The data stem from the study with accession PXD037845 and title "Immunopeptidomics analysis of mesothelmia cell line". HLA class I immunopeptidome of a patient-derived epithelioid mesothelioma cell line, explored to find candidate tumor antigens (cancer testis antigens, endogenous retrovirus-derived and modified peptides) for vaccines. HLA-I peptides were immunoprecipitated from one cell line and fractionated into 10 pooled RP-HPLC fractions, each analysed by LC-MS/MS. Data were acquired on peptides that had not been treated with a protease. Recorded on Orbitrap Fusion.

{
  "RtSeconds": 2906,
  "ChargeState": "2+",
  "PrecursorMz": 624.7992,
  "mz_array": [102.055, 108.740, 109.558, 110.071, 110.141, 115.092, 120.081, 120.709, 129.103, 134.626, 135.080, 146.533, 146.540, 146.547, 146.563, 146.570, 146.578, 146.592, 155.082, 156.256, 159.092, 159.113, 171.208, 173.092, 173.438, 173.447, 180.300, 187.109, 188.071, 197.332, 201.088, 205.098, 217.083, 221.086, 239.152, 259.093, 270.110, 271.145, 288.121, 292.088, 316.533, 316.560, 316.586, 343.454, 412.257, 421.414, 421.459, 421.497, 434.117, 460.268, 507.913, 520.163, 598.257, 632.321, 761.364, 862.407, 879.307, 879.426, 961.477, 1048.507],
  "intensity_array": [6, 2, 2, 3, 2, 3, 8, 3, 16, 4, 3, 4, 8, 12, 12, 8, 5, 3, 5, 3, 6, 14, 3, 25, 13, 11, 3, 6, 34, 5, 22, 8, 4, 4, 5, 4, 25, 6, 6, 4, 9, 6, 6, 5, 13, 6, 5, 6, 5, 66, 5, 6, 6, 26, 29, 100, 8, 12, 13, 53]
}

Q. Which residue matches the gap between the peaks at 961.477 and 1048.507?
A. With a residue mass of 87.032, serine (S) matches the gap of 87.030.

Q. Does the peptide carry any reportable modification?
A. No, nothing to report.

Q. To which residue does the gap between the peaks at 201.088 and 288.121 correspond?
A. Subtraction gives 87.033, which matches the residue mass of serine (S) (87.032).

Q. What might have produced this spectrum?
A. {"AESVTEGDVRW": "confident"}

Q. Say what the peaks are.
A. E immonium (102.055); W immonium (159.092); int(SV-CO) (159.113); a2 (173.092); int(SV) (187.109); b2 (201.088); y1 (205.098); int(ES) (217.083); b3-H2O (270.110); b3 (288.121); y3 (460.268); y5 (632.321); y6 (761.364); y7 (862.407); y8 (961.477); y9 (1048.507)